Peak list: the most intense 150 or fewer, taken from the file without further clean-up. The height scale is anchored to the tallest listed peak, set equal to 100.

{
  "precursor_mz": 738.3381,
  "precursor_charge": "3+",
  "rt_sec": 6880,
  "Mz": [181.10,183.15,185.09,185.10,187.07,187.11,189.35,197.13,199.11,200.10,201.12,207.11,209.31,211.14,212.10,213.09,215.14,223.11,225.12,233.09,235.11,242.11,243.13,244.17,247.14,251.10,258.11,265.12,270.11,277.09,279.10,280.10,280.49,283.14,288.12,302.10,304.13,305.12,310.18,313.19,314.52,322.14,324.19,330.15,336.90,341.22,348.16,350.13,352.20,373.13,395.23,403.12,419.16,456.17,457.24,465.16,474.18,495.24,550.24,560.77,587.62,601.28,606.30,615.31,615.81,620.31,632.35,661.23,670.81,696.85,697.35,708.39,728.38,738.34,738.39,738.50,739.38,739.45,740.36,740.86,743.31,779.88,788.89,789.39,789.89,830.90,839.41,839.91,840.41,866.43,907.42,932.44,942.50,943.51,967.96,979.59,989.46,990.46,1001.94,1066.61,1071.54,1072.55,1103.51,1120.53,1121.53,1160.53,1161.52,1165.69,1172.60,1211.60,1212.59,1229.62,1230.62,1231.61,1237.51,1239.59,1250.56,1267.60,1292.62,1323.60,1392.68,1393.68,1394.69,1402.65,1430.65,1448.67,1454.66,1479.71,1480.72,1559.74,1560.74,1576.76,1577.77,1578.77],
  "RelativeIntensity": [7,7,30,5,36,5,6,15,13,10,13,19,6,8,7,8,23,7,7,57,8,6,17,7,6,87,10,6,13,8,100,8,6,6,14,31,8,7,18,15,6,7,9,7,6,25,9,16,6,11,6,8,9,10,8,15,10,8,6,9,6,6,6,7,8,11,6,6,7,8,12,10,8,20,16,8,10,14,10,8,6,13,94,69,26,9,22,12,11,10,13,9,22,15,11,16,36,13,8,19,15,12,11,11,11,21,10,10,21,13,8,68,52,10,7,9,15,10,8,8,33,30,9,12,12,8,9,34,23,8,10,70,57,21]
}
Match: YDADATPSYGTETLRDFYK
ID confidence: confident, 99%
PTMs: none
Precursor mass error: -1.6 ppm
Intensity explained: 64%
Bond coverage: 14 of 18
From protein: Divinyl chlorophyllide a 8-vinyl-reductase, chloroplastic (CT1063, Q8KDI7)
Protein positions: 308-326
Protein's organism: Chlorobaculum tepidum
Measured neutral mass: 2211.992 Da
What each peak is:
y2 310.18
y3 457.24
y5 728.38
y7 942.50
y8 1071.54
y9 1172.60
y10 1229.62
y10++ 615.31
y11 1392.68
y11++ 696.85
y12 1479.71
y12++ 740.36
y13 1576.76
y13++ 788.89
y14++ 839.41
y16++ 932.44
y17++ 967.96
b2 279.10
b3 350.13
b4 465.16
y10-H2O 1211.60
y10-H2O++ 606.30
y13-NH3 1559.74
y13-H2O++ 779.88
y14-NH3++ 830.90
a2 251.10
a3 322.14
p+++ 738.34
internal-TP-H2O 181.10
internal-PS 185.09
internal-DA 187.07
internal-TL-H2O 197.13
internal-TP 199.11
internal-TL 215.14
internal-ADA 258.11
internal-DAT-H2O 270.11
internal-DAT 288.12
internal-DAD 302.10
internal-PSY-H2O 330.15
internal-PSY 348.16
internal-DADA 373.13
b2 iso1 280.10
y10++ iso1 615.81
y11++ iso1 697.35
y12++ iso1 740.86
y13++ iso1 789.39
y13++ iso2 789.89
y14++ iso1 839.91
y14++ iso2 840.41
y7 iso1 943.51
y8 iso1 1072.55
y10-H2O iso1 1212.59
y10 iso1 1230.62
y10 iso2 1231.61
y11 iso1 1393.68
y11 iso2 1394.69
y12 iso1 1480.72
y13-NH3 iso1 1560.74
y13 iso1 1577.77
y13 iso2 1578.77

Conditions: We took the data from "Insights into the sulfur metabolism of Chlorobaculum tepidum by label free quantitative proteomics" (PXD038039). Sample: Chlorobaculum tepidum TLS. Sample conditions: material: whole cell lysate; time: 20 hours post incubation. The protein sample was treated with trypsin for digestion. Which fragmentation method? HCD.